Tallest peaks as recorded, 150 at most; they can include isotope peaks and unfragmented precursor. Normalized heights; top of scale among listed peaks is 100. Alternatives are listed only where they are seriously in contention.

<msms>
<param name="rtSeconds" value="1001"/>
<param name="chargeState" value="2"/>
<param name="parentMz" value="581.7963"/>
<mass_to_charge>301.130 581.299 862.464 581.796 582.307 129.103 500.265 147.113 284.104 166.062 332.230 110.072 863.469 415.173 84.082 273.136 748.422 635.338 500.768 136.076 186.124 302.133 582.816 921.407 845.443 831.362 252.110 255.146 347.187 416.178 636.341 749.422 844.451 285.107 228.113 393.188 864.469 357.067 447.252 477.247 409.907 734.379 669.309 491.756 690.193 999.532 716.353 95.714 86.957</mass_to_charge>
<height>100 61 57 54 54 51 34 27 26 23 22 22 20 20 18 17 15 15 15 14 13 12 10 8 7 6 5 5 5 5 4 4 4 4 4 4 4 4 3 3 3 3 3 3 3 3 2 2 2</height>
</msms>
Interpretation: YHNLSTDGKK
Est. probability: 99%
Modified residues: none
Explained intensity: 72%
Backbone bonds with an ion: 7 of 9
Species: Mus musculus
Ions assigned: 301.13 b2 | 862.46 y8 | 581.80 prec^2+ | 129.10 y1-H2O | 500.27 y9^2+ | 147.11 y1 | 332.23 y3 | 110.07 imm. H | 863.47 y8 13C | 415.17 b3 | 84.08 imm. K-NH3 | 273.14 a2 | 748.42 y7 | 635.34 y6 | 500.77 y9^2+ 13C | 136.08 imm. Y | 186.12 internal GK | 302.13 b2 13C | 845.44 y8-NH3 | 831.36 b7 | 252.11 internal HN | 416.18 b3 13C | 636.34 y6 13C | 749.42 y7 13C | 844.45 y8-H2O | 864.47 y8 13C2 | 447.25 y4 | 491.76 y9-NH3^2+ | 999.53 y9

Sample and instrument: The sample analysed here came from Mus musculus. Sample details: material: nuclear extract; extract: GFP-trap immunoprecipitate. The protease here was trypsin. Acquired on Q Exactive HF-X with HCD.